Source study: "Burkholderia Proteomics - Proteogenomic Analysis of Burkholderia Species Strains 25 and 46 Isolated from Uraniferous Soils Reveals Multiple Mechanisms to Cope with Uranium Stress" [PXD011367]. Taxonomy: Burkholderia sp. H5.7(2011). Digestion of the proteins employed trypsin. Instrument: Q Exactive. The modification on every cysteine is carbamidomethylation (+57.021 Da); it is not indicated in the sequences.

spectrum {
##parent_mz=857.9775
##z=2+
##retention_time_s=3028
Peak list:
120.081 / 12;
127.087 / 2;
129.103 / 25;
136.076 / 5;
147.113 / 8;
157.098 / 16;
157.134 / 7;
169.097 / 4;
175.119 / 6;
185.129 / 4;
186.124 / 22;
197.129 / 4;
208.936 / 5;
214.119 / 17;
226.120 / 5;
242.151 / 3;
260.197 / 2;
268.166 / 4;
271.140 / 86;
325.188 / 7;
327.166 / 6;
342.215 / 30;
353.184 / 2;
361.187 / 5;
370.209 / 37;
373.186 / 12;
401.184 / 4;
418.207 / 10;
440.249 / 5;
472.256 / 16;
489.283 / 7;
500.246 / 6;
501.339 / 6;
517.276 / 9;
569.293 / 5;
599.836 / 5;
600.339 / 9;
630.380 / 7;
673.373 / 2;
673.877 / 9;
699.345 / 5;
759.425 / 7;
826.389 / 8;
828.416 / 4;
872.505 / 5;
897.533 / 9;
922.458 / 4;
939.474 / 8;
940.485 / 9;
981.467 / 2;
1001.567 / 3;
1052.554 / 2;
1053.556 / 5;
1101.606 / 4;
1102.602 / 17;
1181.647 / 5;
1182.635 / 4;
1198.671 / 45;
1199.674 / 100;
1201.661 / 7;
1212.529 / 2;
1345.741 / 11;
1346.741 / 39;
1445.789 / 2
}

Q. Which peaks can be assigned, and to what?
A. {"147.11": "y1", "260.20": "y2", "501.34": "y4", "630.38": "y5", "759.43": "y6", "872.51": "y7", "1101.61": "y9", "1198.67": "y10", "599.84": "y10²⁺", "1345.74": "y11", "673.37": "y11²⁺", "157.10": "b2", "271.14": "b3", "370.21": "b4", "517.28": "b5", "1181.65": "y10-NH3", "353.18": "b4-NH3", "500.25": "b5-NH3", "129.10": "a2", "342.22": "a4", "489.28": "a5", "186.12": "int. VN-CO", "214.12": "int. VN", "242.15": "int. QI", "327.17": "int. PTQ", "361.19": "int. NVF", "440.25": "int. PTQI", "569.29": "int. PTQIE", "120.08": "F immonium"}

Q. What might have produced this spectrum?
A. GVNVFPTQIEEQLLK
Probability: 99%

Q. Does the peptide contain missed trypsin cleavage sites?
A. None present.

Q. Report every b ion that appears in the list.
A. b2, b3, b4 and b5.